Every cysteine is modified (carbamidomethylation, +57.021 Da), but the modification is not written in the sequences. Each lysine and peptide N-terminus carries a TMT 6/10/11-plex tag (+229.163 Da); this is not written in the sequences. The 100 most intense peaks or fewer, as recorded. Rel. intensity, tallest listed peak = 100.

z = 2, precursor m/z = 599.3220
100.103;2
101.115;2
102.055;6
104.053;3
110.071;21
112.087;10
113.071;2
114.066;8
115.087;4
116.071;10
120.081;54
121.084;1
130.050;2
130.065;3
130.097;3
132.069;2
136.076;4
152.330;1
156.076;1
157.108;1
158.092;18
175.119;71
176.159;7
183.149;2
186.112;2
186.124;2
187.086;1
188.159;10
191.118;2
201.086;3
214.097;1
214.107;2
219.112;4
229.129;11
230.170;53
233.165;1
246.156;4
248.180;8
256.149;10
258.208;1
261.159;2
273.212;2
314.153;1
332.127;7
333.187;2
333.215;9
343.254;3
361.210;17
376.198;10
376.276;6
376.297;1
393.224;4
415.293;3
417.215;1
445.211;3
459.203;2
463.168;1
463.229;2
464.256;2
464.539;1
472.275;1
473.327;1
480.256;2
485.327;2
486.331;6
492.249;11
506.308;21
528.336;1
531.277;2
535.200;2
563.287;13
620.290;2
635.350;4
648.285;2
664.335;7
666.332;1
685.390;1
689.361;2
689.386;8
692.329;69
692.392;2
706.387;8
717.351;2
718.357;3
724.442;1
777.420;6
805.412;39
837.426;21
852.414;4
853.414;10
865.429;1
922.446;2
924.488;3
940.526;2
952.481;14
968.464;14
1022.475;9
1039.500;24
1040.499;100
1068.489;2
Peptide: MMAEIFAR
Confidence in the match: confident, 99%
Mods: only the fixed ones
Formula: C50[13C]4H89N12[15N]O13S2
Monoisotopic mass: 1196.6249 Da
Intensity explained: 60%
Neutral mass: 1196.629 Da
Labelled peaks:
y(1)+ 175.119
y(2)+ 246.156
y(3)+ 393.224
y(4)+ 506.308
y(5)+ 635.350
y(6)+ 706.387
y(7)+ 837.426
b(1)+ 361.210
b(2)+ 492.249
b(3)+ 563.287
b(4)+ 692.329
b(5)+ 805.412
b(6)+ 952.481
y(1)-H2O+ 157.108
y(1)-NH3+ 158.092
y(2)-NH3+ 229.129
y(3)-NH3+ 376.198
y(6)-NH3+ 689.361
a(1)+ 333.215
a(2)+ 464.256
a(4)+ 664.335
a(5)+ 777.420
a(6)+ 924.488
int FA-CO 191.118
int AE 201.086
int FA 219.112
int IF-CO 233.165
int IF 261.159
int MAE 332.127
int MAEI 445.211
immonium E 102.055
immonium M 104.053
immonium R-NH3 112.087
immonium F 120.081
cleaved tag 230.170
immonium F iso1 121.084

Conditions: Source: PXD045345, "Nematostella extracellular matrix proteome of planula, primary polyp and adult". Derived from Nematostella vectensis. Sample conditions: material: decellularized mesoglea (extracellular matrix). Proteins were proteolysed with trypsin. MS used: Q Exactive.